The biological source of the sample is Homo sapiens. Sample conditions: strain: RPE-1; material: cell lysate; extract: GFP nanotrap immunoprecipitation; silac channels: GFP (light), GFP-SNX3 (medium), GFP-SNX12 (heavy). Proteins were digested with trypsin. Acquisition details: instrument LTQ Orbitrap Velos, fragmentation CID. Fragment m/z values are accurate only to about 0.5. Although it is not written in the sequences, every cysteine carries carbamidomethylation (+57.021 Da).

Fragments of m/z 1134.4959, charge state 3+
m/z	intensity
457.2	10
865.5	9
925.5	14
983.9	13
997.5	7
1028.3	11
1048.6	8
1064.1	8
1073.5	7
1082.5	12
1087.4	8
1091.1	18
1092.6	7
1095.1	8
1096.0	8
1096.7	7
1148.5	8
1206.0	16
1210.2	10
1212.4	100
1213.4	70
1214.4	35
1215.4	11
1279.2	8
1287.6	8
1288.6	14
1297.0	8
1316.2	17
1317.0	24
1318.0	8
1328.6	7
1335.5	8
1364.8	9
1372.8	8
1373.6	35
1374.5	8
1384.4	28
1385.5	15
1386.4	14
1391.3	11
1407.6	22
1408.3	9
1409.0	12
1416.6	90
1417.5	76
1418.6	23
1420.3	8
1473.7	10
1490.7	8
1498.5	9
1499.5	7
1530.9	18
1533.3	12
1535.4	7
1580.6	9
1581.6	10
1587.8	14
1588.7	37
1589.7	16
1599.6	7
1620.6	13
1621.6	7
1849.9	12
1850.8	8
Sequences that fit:
1. LLDDISNGYDDSEDGGHTLGDPSYSYETTEK[Label:13C(6)15N(2)], probability 0.99
PTMs: a heavy SILAC label on K31
Molecular formula: C137[13C]6H209N33[15N]2O61
Share of listed intensity explained: 45%
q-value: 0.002
Protein match: Microtubule-associated protein 1B (MAP1B, P46821)
Organism: Homo sapiens
Annotated peaks: 865.5 -> y7+, 1028.3 -> y8+, 1212.4 -> y10+, 1384.4 -> y12+, 1849.9 -> y17+, 925.5 -> y17++, 1091.1 -> y20++, 1148.5 -> y21++, 1206.0 -> y22++, 1287.6 -> y23++, 1316.2 -> y24++, 1416.6 -> y26++, 1530.9 -> y28++, 457.2 -> b4+, 1407.6 -> y26-H2O++, 1581.6 -> y14-NH3+ or a15+, 1213.4 -> y10+ isotope, 1385.5 -> y12+ isotope, 1850.8 -> y17+ isotope